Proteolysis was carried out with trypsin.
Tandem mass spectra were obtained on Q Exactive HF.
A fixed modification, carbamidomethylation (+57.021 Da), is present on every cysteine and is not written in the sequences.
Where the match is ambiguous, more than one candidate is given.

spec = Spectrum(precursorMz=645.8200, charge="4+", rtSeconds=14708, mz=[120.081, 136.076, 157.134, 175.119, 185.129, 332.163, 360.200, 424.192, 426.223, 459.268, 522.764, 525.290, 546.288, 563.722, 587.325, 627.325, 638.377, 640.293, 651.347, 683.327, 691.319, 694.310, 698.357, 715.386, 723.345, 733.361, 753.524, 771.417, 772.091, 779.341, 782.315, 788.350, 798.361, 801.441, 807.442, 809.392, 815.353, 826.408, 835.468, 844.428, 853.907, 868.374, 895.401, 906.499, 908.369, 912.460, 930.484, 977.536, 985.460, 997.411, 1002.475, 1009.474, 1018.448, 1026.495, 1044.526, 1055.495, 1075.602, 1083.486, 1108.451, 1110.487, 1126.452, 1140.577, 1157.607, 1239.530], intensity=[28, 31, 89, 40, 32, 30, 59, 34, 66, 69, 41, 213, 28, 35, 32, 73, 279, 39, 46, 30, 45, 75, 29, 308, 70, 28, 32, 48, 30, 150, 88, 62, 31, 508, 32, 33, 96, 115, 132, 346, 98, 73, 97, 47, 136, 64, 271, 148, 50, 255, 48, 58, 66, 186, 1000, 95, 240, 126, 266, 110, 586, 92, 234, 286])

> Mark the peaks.
imm(Y) at 136.076; a2 at 157.134; y1 at 175.119; b2 at 185.129; y3 at 426.223; y8++ at 522.764; y4 at 525.290; y5 at 638.377; y6 at 801.441; y7-H2O at 912.460; y7 at 930.484; y17++ at 1026.495; y8 at 1044.526; b10 at 1110.487; y9-NH3 at 1140.577; y9 at 1157.607

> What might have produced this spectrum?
{"ALETNPHDTMAELLNEYIVNHR": "99%"}

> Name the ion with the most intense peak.
For m/z 1044.526, the assignment is y8: the last 8 residues (NEYIVNHR), charge 1+.

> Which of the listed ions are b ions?
b2 and b10.